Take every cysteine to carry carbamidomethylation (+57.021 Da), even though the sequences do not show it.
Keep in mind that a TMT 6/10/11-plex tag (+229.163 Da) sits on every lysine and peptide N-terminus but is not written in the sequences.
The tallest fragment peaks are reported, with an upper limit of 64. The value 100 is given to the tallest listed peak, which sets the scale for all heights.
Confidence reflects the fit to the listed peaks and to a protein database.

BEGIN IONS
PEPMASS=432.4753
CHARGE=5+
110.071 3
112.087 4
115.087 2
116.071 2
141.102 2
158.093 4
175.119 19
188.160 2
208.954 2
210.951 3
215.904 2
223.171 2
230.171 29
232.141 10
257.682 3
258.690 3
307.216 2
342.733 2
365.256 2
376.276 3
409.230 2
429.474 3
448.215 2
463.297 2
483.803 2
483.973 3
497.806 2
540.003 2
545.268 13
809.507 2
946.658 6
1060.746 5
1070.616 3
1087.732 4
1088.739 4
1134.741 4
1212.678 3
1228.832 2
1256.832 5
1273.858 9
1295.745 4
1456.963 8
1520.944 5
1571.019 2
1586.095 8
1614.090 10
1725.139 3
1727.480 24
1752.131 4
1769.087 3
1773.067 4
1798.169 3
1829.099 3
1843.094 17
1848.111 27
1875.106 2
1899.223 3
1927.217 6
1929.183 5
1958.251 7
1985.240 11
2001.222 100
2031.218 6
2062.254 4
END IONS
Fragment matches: y1 +R = 175.119 | y2 +G = 232.141 | y4 +SE = 448.215 | y5 +P = 545.268 | y8 +PAK = 1070.616 | b4 = 1088.739 | b6 +PA = 1256.832 | b7 +K = 1614.090 | b9 +PS = 1798.169 | b10 +E = 1927.217 | y1-NH3 = 158.093 | a4 = 1060.746 | a6 = 1228.832 | a7 = 1586.095 | a10 = 1899.223 | immonium R-NH3 = 112.087 | tag ion = 230.171
Peptide call: KKGSPAKPSEGR (confident)
Modified residues: only the fixed ones
Precursor mass error: -0.2 ppm
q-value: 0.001
Protein match: Isoform 2 of NADH dehydrogenase [ubiquinone] flavoprotein 3, mitochondrial (NDUFV3, P56181-2)
Position in protein: 229-240
Observed mass: 2157.340 Da
Residues the ladder does not order: K1-S4, P5-A6

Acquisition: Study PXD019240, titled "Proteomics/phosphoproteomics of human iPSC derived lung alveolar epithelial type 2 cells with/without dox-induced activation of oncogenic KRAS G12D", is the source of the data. Material from Homo sapiens was analysed. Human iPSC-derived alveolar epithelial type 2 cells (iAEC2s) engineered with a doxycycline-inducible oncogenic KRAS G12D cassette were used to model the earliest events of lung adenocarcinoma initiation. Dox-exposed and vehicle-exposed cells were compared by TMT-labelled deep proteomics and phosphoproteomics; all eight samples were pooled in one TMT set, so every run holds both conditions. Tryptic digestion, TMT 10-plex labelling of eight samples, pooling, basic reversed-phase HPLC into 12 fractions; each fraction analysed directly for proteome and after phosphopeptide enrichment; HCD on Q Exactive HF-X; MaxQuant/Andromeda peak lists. The proteins had been digested by trypsin. Measurements were performed with Q Exactive HF-X as the instrument. Fragment peaks have been charge-reduced to 1+ wherever their charge could be determined.